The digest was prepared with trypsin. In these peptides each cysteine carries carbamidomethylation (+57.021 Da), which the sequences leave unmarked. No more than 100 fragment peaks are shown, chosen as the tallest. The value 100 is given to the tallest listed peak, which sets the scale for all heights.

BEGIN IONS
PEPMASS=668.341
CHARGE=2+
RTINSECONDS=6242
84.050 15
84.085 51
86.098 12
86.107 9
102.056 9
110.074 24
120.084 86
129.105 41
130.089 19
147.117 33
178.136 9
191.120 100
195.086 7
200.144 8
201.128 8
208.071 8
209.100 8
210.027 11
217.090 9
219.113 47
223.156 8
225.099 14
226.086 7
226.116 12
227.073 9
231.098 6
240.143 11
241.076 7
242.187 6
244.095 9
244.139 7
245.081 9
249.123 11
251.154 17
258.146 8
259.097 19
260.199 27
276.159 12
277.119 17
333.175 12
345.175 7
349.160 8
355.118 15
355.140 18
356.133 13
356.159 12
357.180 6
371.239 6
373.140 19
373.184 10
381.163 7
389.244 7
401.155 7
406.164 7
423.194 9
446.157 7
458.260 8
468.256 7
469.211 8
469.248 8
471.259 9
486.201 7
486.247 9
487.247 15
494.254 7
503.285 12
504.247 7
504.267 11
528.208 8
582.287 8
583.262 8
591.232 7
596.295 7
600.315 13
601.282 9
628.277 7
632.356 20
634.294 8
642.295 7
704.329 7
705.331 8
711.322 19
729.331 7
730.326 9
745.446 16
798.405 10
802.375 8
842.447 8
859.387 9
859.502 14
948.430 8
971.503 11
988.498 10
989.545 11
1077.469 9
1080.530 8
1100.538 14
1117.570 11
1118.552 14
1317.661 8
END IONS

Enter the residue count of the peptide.
A total of 11 residues.

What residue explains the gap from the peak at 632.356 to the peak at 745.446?
The observed gap, 113.090, agrees with the residue mass of leucine or isoleucine (L/I), 113.084.

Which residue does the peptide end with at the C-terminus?
Lysine, K.

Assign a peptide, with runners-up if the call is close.
AFEENLKDEIK (99%)

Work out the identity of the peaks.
{"L/I immonium": 86.098, "E immonium": 102.056, "a2": 191.120, "b2": 219.113, "y2-H2O": 242.187, "y2": 260.199, "internal ENL": 357.180, "y3": 389.244, "internal FEE": 406.164, "internal NLKD": 471.259, "y4-H2O": 486.247, "y4-NH3": 487.247, "y4": 504.267, "b5": 591.232, "y5": 632.356, "b6": 704.329, "y6": 745.446, "y7-NH3": 842.447, "y7": 859.502, "y8-NH3": 971.503, "y9-NH3": 1100.538, "y9": 1117.570}

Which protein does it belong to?
Chaperone protein HtpG (htpG, P56116, Helicobacter pylori), residues 512 to 522.